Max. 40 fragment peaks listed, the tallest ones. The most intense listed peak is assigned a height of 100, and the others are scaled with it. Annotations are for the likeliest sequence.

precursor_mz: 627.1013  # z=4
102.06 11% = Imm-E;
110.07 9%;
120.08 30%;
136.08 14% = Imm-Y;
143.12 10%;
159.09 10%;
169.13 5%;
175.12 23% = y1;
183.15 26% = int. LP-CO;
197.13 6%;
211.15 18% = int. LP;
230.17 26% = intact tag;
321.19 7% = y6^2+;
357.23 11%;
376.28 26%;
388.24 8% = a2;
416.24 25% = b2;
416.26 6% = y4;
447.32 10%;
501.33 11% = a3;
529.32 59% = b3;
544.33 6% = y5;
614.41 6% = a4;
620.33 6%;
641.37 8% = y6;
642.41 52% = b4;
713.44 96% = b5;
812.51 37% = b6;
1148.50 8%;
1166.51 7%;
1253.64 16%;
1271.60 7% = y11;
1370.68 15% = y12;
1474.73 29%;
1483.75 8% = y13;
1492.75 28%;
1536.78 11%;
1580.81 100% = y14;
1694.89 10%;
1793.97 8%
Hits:
1. (tmt)-GEIIAVLPIVNYTETPQAGLR with a sodium ion in place of a proton (+21.982 Da) (unlocalised) (90%)

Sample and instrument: Organism: Cupriavidus necator H16. Sample conditions: strain: H16; material: cells. Digestion protease: trypsin. MS/MS acquired on Q Exactive. Note that fragments of known charge are reported as if singly charged.